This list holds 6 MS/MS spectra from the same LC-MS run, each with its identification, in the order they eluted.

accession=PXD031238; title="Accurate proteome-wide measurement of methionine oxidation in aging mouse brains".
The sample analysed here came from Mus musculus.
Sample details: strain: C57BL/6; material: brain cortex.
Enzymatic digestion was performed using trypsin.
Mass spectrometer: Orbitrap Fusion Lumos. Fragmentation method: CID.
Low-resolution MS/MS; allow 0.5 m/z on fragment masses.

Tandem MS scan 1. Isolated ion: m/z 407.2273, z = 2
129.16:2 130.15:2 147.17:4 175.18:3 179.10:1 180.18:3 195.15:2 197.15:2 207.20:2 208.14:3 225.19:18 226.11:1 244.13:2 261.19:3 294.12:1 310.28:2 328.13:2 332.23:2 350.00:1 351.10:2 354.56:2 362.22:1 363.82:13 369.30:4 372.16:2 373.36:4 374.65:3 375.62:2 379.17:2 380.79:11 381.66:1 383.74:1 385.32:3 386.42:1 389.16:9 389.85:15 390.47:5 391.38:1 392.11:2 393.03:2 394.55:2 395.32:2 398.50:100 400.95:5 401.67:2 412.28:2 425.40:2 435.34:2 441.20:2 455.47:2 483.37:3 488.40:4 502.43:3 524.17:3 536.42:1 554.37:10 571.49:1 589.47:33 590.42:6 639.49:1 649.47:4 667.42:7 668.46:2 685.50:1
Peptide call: SHSELLK - very strong, 99%
Assigned peaks:
129.16: y1-H2O+
147.17: y1+
207.20: b2-H2O+
225.19: b2+
363.82: y6++
373.36: y3+
398.50: parent-H2O++
502.43: y4+
554.37: b5+
589.47: y5+
590.42: y5+ 13C
649.47: b6-H2O+
667.42: b6+
668.46: b6+ 13C

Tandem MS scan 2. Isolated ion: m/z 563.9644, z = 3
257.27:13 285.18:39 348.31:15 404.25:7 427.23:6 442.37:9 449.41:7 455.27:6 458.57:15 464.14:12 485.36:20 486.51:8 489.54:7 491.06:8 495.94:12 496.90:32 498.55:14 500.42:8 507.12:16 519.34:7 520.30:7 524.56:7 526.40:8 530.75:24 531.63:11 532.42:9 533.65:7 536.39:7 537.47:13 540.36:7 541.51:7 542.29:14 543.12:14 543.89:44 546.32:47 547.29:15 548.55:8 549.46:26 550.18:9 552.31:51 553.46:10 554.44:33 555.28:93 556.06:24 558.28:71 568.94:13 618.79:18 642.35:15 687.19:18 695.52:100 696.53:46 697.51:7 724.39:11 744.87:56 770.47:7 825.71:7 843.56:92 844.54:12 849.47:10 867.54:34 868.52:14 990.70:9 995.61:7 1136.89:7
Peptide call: TTDHVPSEKPLPSGPK - very strong, 99%
Assigned peaks:
348.31: y7++
455.27: b4+
464.14: b13+++
485.36: y5+
486.51: y5+ 13C
489.54: b9-H2O++
496.90: y14+++
498.55: b9++
520.30: y10++
526.40: a5+
530.75: y15+++
536.39: b5-H2O+
554.44: b5+
558.28: parent-H2O+++
568.94: y11++
618.79: y12++
687.19: y13++
695.52: y7+
696.53: y7+ 13C
744.87: y14++
849.47: b8-H2O+
867.54: b8+
868.52: b8+ 13C
995.61: b9+
1136.89: y11+

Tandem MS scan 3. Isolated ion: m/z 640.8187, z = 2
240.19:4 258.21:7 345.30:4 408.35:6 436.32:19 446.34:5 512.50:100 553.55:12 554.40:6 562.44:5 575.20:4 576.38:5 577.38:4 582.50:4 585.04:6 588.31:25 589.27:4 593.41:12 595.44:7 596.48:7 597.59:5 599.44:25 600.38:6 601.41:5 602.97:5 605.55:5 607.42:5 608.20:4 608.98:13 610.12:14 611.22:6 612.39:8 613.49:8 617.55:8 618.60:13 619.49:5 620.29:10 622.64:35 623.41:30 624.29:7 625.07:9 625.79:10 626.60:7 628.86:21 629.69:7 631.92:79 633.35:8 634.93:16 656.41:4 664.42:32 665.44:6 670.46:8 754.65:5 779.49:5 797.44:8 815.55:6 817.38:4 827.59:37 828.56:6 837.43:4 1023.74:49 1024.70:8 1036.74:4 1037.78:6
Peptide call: EQPVYAM[Oxidation]TGLR - very strong, 99%
Assigned peaks:
240.19: b2-H2O+
258.21: b2+
345.30: y3+
436.32: b4-H2O+
446.34: y4+
512.50: y9++
593.41: y5+
599.44: b5-H2O+
617.55: b5+
631.92: parent-H2O++
664.42: y6+
665.44: y6+ 13C
670.46: b6-H2O+
827.59: y7+
828.56: y7+ 13C
1023.74: y9+
1024.70: y9+ 13C

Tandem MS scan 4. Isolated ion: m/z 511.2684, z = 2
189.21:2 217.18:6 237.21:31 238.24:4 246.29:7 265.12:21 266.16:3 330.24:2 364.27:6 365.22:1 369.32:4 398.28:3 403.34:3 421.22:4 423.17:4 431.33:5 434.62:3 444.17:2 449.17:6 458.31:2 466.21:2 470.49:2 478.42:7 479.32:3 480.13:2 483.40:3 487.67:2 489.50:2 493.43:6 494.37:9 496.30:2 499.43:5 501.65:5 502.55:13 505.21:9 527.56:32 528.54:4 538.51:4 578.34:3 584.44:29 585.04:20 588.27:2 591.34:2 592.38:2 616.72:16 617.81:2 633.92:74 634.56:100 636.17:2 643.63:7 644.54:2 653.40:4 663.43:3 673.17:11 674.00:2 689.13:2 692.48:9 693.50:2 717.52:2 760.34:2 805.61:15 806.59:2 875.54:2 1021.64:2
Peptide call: SEINFGQVK - strong, 90%
Assigned peaks:
189.21: a2+
217.18: b2+
246.29: y2+
330.24: b3+
403.34: y7++
431.33: y4+
502.55: parent-H2O++
578.34: y5+
591.34: b5+
692.48: y6+
693.50: y6+ 13C
805.61: y7+
806.59: y7+ 13C
875.54: b8+

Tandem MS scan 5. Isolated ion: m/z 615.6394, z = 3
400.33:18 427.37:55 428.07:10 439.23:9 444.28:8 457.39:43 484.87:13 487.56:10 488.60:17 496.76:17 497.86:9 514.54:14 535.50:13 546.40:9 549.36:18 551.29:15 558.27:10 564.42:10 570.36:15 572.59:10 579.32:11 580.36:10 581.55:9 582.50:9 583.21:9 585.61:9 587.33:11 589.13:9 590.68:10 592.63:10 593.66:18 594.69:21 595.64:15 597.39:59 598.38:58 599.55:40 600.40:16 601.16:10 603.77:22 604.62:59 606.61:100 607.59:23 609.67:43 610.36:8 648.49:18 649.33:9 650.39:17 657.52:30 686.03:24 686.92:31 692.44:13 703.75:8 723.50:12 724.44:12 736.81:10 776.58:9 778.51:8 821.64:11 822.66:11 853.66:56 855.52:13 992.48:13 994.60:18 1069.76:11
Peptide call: M[Oxidation]SDAQVQTDPVSIGPVGK - very strong, 99%
Assigned peaks:
400.33: y4+
427.37: y9++
457.39: y5+
484.87: y10++
496.76: b9++
535.50: y11++
549.36: b5+
570.36: y6+
609.67: parent-H2O+++
657.52: y7+
723.50: b14++
821.64: b16++
853.66: y9+
992.48: b9+
1069.76: y11+

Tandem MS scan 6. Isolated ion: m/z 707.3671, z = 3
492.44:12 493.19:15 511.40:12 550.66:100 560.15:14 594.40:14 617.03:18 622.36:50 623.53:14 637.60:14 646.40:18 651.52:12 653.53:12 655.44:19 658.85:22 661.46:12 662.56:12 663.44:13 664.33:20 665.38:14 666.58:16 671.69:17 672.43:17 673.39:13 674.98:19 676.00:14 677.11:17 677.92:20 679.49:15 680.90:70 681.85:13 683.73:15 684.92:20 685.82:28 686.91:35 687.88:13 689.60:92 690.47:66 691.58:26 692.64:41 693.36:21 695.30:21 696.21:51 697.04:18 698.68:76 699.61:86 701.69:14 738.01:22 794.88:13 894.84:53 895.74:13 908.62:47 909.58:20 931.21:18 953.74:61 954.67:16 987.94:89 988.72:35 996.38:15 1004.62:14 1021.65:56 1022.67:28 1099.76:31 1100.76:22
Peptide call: VPVEEPAGELPLNEIEAWK - strong, 90%
Assigned peaks:
511.40: b10++
550.66: y9++
560.15: b11++
646.40: y5+
651.52: b6+
671.69: y11++
701.69: parent-H2O+++
738.01: b14++
794.88: b15++
894.84: b17++
908.62: b9+
909.58: b9+ 13C
987.94: b18++
1021.65: b10+
1022.67: b10+ 13C
1099.76: y9+
1100.76: y9+ 13C